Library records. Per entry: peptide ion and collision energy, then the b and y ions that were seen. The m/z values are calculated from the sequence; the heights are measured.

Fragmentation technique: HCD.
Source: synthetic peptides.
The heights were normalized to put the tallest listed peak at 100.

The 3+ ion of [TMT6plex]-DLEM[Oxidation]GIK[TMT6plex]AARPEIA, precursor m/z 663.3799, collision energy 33
```text
- 345.197,100 b1
- 429.234,25 y4
- 458.281,25 b2
- 542.837,25 y8++
- 587.324,50 b3
- 599.379,50 y9++
- 627.890,50 y10++
- 727.410,25 y7
```

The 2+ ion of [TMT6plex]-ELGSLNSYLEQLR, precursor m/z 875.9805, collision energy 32
```text
- 175.119,52 y1
- 288.203,8 y2
- 359.213,100 b1
- 416.262,41 y3
- 472.297,48 b2
- 529.318,22 b3
- 545.304,9 y4
- 616.350,28 b4
- 658.388,9 y5
- 696.878,1 y12++
- 729.434,22 b5
- 821.452,10 y6
- 843.477,26 b6
- 908.484,17 y7
- 930.509,27 b7
- 1022.527,25 y8
- 1093.573,31 b8
- 1135.611,14 y9
- 1206.657,21 b9
- 1222.643,16 y10
- 1279.664,54 y11
- 1335.699,28 b10
- 1392.748,53 y12
- 1463.758,13 b11
- 1576.842,14 b12
```

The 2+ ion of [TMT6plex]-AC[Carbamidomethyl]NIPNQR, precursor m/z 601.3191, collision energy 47
```text
- 175.119,57 y1
- 301.207,26 b1
- 303.178,12 y2
- 461.238,31 b2
- 514.273,37 y4
- 575.281,100 b3
- 627.357,7 y5
- 688.365,22 b4
- 741.400,6 y6
- 901.431,5 y7
```

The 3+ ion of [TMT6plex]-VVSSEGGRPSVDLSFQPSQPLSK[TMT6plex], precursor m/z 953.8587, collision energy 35
```text
- 329.239,37 b1
- 337.226,3 y4++
- 376.276,24 y1
- 428.307,17 b2
- 463.308,39 y2
- 493.298,2 y7++
- 501.283,11 b8++
- 515.339,8 b3
- 576.392,9 y3
- 593.325,2 b10++
- 602.371,5 b4
- 642.859,2 b11++
- 673.445,100 y4
- 700.373,50 b12++
- 731.414,12 b5
- 756.915,5 b13++
- 788.435,4 b6
- 800.431,10 b14++
- 801.503,5 y5
- 845.457,5 b7
- 873.965,11 b15++
- 888.535,8 y6
- 937.994,28 b16++
- 985.588,52 y7
- 1001.558,5 b8
- 1030.036,7 b18++
- 1065.081,4 y18++
- 1094.066,7 b19++
- 1098.610,1 b9
- 1113.646,3 y8
- 1129.603,1 y19++
- 1173.119,2 y20++
- 1199.134,2 b21++
- 1216.635,4 y21++
- 1260.715,2 y9
- 1266.169,6 y22++
- 1347.747,3 y10
- 1399.738,14 b12
- 1460.831,6 y11
- 1512.822,1 b13
- 1599.854,3 b14
- 1746.922,3 b15
- 1859.011,3 y15
- 1874.981,5 b16
```

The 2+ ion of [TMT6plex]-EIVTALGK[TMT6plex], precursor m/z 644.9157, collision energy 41
```text
- 359.213,100 b1
- 376.276,17 y1
- 433.297,44 y2
- 472.297,60 b2
- 546.381,26 y3
- 571.365,37 b3
- 617.418,21 y4
- 672.413,32 b4
- 718.466,33 y5
- 743.450,26 b5
- 817.534,18 y6
- 856.534,11 b6
- 913.556,3 b7
- 930.619,10 y7
```

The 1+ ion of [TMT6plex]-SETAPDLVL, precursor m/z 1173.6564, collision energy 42
```text
- 231.170,1 y2
- 317.202,38 b1
- 446.245,100 b2
- 547.292,72 b3
- 618.330,26 b4
- 715.382,1 b5
- 830.409,36 b6
- 943.493,2 b7
```

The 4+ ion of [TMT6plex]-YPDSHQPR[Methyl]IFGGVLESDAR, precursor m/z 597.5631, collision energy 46
```text
- 175.119,25 y1
- 246.156,100 y2
- 361.183,4 y3
- 393.234,42 b1
- 408.882,2 b8+++
- 415.206,3 b5++
- 423.719,5 y8++
- 448.215,13 y4
- 479.235,4 b6++
- 490.286,2 b2
- 577.258,18 y5
- 605.313,42 b3
- 612.820,3 b8++
- 690.342,10 y6
- 692.345,16 b4
- 715.891,3 y13++
- 771.407,2 b11++
- 779.920,2 y14++
- 799.917,6 b12++
- 829.404,4 b5
- 846.432,2 y8
- 903.453,3 y9
- 957.463,3 b6
- 1050.521,3 y10
- 1163.605,3 y11
```

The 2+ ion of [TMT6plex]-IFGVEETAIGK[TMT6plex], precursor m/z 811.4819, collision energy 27
```text
- 343.254,100 b1
- 376.276,31 y1
- 433.297,73 y2
- 490.323,41 b2
- 546.381,32 y3
- 617.418,21 y4
- 646.413,29 b4
- 718.466,29 y5
- 775.455,28 b5
- 847.509,31 y6
- 904.498,18 b6
- 976.551,32 y7
- 1005.545,8 b7
- 1075.620,7 y8
- 1076.583,26 b8
- 1132.641,30 y9
- 1189.667,27 b9
- 1246.688,10 b10
- 1279.710,48 y10
```

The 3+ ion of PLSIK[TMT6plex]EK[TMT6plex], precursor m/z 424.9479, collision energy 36
```text
- 211.144,11 b2
- 298.176,6 b3
- 376.276,16 y1
- 431.792,24 y3++
- 488.334,17 y4++
- 505.318,13 y2
- 531.850,100 y5++
- 588.392,46 y6++
- 862.576,1 y3
```

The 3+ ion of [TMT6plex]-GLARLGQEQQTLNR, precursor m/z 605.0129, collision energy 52
```text
- 175.119,99 y1
- 287.192,72 b1
- 289.162,23 y2
- 314.211,13 b4++
- 370.753,3 b5++
- 399.263,16 b6++
- 400.276,100 b2
- 402.246,13 y3
- 463.293,17 b7++
- 471.313,58 b3
- 503.294,13 y4
- 527.814,20 b8++
- 591.843,9 b9++
- 631.352,6 y5
- 655.873,3 b10++
- 759.411,6 y6
- 1054.621,3 b8
- 1073.533,4 y9
```

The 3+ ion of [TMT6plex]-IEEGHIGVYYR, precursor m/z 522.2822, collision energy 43
```text
- 175.119,70 y1
- 338.182,5 y2
- 343.254,18 b1
- 398.214,14 b5++
- 454.756,2 b6++
- 472.297,32 b2
- 483.266,5 b7++
- 501.246,9 y3
- 600.314,7 y4
- 601.339,41 b3
- 657.336,65 y5
- 658.361,100 b4
- 770.420,23 y6
- 795.420,7 b5
- 964.500,2 y8
```

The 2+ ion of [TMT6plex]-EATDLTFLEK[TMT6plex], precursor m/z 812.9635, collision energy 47
```text
- 359.213,68 b1
- 376.276,35 y1
- 430.250,29 b2
- 505.318,14 y2
- 531.298,14 b3
- 618.402,8 y3
- 646.325,100 b4
- 759.409,16 b5
- 765.471,4 y4
- 860.456,12 b6
- 866.518,3 y5
- 1007.525,2 b7
```